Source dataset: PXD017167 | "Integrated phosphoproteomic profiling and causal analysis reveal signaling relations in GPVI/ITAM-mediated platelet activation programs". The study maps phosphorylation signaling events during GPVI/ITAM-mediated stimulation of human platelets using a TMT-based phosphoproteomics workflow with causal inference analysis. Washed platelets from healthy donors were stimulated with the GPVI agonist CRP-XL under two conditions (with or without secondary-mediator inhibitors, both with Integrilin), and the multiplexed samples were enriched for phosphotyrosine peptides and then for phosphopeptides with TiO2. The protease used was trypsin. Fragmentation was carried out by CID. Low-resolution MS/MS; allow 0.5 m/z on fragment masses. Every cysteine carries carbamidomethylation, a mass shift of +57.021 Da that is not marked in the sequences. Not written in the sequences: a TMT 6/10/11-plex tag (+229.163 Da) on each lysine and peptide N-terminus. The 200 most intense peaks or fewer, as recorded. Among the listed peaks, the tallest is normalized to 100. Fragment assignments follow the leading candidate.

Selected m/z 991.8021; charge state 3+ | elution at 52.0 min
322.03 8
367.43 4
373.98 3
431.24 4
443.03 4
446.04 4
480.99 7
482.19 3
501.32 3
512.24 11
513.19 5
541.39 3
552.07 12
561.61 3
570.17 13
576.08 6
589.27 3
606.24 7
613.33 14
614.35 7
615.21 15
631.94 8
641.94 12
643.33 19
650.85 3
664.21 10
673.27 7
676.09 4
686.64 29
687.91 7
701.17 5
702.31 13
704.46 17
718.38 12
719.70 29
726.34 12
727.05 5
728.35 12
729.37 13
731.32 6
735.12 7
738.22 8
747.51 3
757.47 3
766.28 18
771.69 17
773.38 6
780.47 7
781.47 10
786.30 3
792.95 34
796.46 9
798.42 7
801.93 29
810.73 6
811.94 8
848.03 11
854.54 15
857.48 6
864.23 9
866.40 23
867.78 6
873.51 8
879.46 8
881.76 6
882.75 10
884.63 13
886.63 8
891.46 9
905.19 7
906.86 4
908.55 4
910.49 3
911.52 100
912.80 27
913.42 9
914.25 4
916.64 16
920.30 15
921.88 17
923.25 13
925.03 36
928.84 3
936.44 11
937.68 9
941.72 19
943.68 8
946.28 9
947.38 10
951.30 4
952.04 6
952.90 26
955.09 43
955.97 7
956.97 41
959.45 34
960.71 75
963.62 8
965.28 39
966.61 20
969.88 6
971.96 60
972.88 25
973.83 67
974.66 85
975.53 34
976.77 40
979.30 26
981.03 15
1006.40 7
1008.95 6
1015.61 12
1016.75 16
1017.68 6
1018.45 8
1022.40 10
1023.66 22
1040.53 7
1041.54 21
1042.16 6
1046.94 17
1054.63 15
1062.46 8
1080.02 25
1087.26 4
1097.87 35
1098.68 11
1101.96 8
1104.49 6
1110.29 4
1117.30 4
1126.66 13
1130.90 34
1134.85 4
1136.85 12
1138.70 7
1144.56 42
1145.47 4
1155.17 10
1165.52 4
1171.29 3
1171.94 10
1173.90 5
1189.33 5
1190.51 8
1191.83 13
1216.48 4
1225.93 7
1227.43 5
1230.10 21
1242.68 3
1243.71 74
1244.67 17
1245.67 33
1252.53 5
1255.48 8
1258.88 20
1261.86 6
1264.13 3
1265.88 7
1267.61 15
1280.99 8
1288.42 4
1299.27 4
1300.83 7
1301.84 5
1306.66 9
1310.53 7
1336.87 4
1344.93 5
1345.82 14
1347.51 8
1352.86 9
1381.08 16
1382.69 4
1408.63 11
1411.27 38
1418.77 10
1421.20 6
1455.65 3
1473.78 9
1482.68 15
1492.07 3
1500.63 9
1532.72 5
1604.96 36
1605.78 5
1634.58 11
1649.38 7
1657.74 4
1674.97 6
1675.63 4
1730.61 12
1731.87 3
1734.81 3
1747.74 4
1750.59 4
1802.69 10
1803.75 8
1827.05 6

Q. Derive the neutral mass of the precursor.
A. Subtract 1.00728 from the m/z and multiply the result by 3: 2972.384 Da.

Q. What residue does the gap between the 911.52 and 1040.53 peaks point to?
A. Gap of 129.01 observed, consistent with residue mass 129.04 for glutamate (E).

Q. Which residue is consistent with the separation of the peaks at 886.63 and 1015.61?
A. The distance between the peaks is 128.98, which fits the residue mass of glutamate (E), 129.04.

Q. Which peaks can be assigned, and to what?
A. y6 911.52, y7 +E 1040.53, y10++ +AEM 686.64, y11 +E 1500.63, y13 +TE 1730.61, y17++ 1101.96, b6 886.63, b7 +E 1015.61, b8 +E 1144.56, b9 +V 1243.71, b11 +TE 1473.78, b12++ +E 801.93, b14 +AE 1802.69, b20++ 1381.08, y5-H2O 796.46, b8-H2O 1126.66, b12-H2O++ 792.95, b8 isotope 1145.47, b9 isotope 1244.67, b14 isotope 1803.75

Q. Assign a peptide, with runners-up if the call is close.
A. AVLEEDEEVTEEAEMEPEDKGH (0.99)

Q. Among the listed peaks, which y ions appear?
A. y6, y7, y10, y11, y13 and y17.

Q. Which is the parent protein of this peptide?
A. Tubulin beta-1 chain (TUBB1, Q9H4B7), residues 430 to 451.

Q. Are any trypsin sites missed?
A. Yes: after K20 (1 in all).

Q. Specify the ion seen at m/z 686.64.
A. The signal at m/z 686.64 is annotated y10++: the last 10 residues (AEMEPEDKGH), charge 2+.